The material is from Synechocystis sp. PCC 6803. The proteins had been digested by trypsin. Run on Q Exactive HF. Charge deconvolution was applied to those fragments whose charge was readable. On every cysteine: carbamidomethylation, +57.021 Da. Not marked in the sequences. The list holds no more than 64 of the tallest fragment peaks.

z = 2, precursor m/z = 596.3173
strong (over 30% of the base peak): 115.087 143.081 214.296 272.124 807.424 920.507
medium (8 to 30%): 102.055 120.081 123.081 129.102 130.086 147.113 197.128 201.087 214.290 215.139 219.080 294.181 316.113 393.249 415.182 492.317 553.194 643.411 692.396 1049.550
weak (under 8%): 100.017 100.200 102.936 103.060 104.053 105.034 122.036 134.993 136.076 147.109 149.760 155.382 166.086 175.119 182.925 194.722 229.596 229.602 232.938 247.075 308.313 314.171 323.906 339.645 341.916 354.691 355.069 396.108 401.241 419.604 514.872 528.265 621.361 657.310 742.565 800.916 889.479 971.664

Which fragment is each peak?
147.113 y1+ +K, 294.181 y2+ +F, 393.249 y3+ +V, 492.317 y4+ +V, 621.361 y5+ +E, 692.396 y6+ +A, 807.424 y7+ +D, 920.507 y8+ +I, 1049.550 y9+ +E, 143.081 b2+ +AA, 272.124 b3+ +E, 129.102 y1-H2O+, 130.086 y1-NH3+, 115.087 a2+, 201.087 internal AE, 314.171 internal AEI, 316.113 internal DAE, 415.182 internal DAEV, 102.055 imm E, 120.081 imm F, 103.060 imm E M+1

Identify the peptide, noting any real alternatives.
AAEIDAEVVFK
Reliability: very strong, 99%

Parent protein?
Uridylate kinase (pyrH, P74457), residues 167 to 177.